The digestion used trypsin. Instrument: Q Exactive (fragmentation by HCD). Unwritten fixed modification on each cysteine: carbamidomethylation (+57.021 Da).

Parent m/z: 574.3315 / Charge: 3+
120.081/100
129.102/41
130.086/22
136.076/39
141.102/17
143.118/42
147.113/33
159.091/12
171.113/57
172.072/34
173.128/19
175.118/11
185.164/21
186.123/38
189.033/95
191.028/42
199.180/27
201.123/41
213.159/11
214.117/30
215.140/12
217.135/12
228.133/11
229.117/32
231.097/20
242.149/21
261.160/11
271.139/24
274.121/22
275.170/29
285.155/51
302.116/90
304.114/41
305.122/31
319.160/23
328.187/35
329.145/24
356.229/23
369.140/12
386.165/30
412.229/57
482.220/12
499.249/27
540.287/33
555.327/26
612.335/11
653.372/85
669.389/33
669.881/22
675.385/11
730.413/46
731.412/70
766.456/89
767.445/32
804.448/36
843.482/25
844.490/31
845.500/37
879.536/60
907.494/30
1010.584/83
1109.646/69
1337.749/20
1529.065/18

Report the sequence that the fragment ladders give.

Given a precursor m/z of 574.3315 and a charge of 3+, the neutral mass equals 1719.973 Da.

y-ion series, C-terminus onward, starting at 19.018 (water plus a proton):
y1 147.113: +128.095 = K
y ion 275.170: +128.057 = possibly Q, or A + G
y ion 412.229: +137.059 = H
y ion 540.287: +128.058 = Q
y ion 653.372: +113.085 = L/I
y ion 766.456: +113.084 = L/I
y ion 879.536: +113.080 = L/I
y ion 1010.584: +131.048 = M
y ion 1109.646: +99.062 = V
y ion 1337.749: +228.103 = possibly D + L/I, or E + V, or M + P, or N + N
From the final y ion to the full peptide (MH+): 383.23 = an open gap

From the N-terminus, the b series, with one proton (1.007) as its origin:
b2 171.113: +170.106 = possibly A + V, or G + L/I
b3 285.155: +114.042 = N
b5 499.249: +214.094 = possibly D + V
b6 612.335: +113.086 = L/I

Joining the ladders at b 285.155 and y 1337.749: 99.08 = V
Joining the ladders at b 499.249 and y 1337.749: 115.01 = D

Reading, N- to C-terminus: {170.106}NVDLVMLLLQH{128.057}K (unresolved stretches are given as masses). Mass does not tell L from I, so L stands for either.

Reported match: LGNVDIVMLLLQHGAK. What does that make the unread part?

Gap 170.106 -> LG (170.106)
Gap 128.057 -> GA (128.059)
Its calculated mass is 1719.971 Da, and the precursor gives 1719.973.

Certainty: almost certain, 99%
Ions assigned: 766.456 y7; 653.372 y6; 1010.584 y9; 1109.646 y10; 879.536 y8; 412.229 y4; 171.113 b2; 285.155 b3; 143.118 a2; 129.102 y1-H2O; 201.123 y2-NH3; 186.123 internal-NV-CO; 804.448 y15++; 328.187 internal-VDI; 172.072 internal-GN; 669.389 y12++; 540.287 y5; 147.113 y1; 229.117 internal-DI; 214.117 internal-NV; 386.165 internal-GNVD; 275.170 y3; 499.249 b5; 555.327 y10++; 271.139 internal-GNV; 329.145 internal-NVD; 130.086 y1-NH3; 242.149 internal-LQ; 185.164 internal-IV-CO; 1337.749 y12; 482.220 b5-NH3; 213.159 internal-IV; 612.335 b6